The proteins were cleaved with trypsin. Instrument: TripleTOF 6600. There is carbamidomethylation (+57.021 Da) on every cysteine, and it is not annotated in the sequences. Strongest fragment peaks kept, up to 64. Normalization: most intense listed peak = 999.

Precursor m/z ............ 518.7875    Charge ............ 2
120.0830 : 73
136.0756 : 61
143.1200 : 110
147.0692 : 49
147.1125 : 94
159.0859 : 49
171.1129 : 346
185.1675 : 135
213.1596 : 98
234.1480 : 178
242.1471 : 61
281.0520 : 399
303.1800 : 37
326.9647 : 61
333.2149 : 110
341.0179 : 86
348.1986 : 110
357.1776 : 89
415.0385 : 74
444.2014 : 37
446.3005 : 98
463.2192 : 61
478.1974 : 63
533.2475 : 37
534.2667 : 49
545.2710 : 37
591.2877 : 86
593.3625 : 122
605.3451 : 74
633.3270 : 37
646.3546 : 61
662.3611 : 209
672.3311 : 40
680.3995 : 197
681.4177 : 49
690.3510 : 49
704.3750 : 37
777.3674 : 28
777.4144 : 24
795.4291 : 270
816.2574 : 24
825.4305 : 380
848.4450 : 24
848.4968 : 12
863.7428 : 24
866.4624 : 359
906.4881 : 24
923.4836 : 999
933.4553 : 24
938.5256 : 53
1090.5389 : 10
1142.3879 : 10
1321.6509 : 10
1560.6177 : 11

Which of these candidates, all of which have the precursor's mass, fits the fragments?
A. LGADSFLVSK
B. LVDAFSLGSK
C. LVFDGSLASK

A
Looking at matched b and y ions, we get 15 for A, 5 for B and 4 for C.

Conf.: 0.99
Peak identities:
  147.1125 y1
  234.1480 y2
  333.2149 y3
  446.3005 y4
  593.3625 y5
  680.3995 y6
  795.4291 y7
  866.4624 y8
  923.4836 y9
  171.1129 b2
  242.1471 b3
  357.1776 b4
  444.2014 b5
  591.2877 b6
  704.3750 b7
  777.4144 y7-H2O
  848.4450 y8-H2O
  143.1200 a2
  213.1596 internal-LV
  463.2192 internal-DSFL
  120.0830 immonium F